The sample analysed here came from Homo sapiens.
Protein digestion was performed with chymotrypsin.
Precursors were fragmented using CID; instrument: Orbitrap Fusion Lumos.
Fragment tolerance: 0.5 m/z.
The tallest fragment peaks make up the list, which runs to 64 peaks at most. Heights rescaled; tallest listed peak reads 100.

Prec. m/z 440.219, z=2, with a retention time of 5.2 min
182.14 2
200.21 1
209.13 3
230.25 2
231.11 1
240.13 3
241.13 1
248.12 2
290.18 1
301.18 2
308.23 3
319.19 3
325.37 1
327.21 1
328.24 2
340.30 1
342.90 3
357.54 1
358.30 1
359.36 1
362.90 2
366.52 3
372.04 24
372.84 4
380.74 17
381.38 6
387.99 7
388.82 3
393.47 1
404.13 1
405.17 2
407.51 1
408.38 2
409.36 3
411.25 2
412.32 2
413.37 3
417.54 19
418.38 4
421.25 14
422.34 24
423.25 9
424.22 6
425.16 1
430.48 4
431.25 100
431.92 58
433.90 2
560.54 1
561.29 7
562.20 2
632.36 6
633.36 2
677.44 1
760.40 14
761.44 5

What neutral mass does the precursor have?
It is 878.423 Da, since (m/z − 1.00728) × 2 gives that value.

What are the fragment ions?
248.12 [y_2]; 319.19 [y_3]; 561.29 [b_5]; 632.36 [b_6]; 760.40 [b_7]; 301.18 [y_3-H2O]; 380.74 [b_7²⁺ or y_7-H2O²⁺]; 431.25 [p-H2O²⁺]; 562.20 [b_5 13C]; 633.36 [b_6 13C]

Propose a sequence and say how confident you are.
1) TTRAMAQT (99%)

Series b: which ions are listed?
b5, b6 and b7.

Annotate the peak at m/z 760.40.
Assignment for m/z 760.40: b_7, i.e. the first 7 residues (TTRAMAQ), charge 1+.